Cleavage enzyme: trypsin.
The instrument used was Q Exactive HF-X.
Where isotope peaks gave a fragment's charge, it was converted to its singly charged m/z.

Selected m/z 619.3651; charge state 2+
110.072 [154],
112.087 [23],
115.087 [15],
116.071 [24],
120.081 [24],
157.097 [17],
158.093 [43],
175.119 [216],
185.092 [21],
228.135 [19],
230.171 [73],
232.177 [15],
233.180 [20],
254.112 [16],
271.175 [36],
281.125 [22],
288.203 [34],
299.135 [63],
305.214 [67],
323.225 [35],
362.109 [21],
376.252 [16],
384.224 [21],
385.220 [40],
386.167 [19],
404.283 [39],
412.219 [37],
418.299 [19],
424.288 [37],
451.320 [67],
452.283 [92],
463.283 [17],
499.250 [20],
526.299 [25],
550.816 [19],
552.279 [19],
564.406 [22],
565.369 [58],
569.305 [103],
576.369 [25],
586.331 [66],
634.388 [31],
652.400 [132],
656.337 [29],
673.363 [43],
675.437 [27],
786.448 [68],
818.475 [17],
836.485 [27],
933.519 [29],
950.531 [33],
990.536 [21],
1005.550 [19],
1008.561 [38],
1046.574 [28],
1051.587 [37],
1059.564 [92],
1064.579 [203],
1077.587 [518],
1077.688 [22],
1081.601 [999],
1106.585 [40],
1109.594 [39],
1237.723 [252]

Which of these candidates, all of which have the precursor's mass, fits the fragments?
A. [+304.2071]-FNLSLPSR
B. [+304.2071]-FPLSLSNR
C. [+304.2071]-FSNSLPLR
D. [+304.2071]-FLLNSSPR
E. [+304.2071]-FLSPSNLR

Candidate E: [+304.2071]-FLSPSNLR.

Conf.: 0.99
Assignments: 112.087 -> Imm-R-NH3, 120.081 -> Imm-F, 158.093 -> y1-NH3+, 175.119 -> y1+, 271.175 -> y2-NH3+, 281.125 -> internal-PSN-H2O, 288.203 -> y2+, 299.135 -> internal-PSN, 305.214 -> tag ion, 385.220 -> y3-NH3+, 386.167 -> internal-SPSN, 412.219 -> internal-PSNL, 424.288 -> a1+, 452.283 -> b1+, 565.369 -> b2+, 569.305 -> y5-NH3+, 586.331 -> y5+, 634.388 -> b3-H2O+, 652.400 -> b3+, 656.337 -> y6-NH3+, 673.363 -> y6+, 786.448 -> y7+, 818.475 -> b5-H2O+, 836.485 -> b5+, 950.531 -> b6+, 1237.723 -> prec+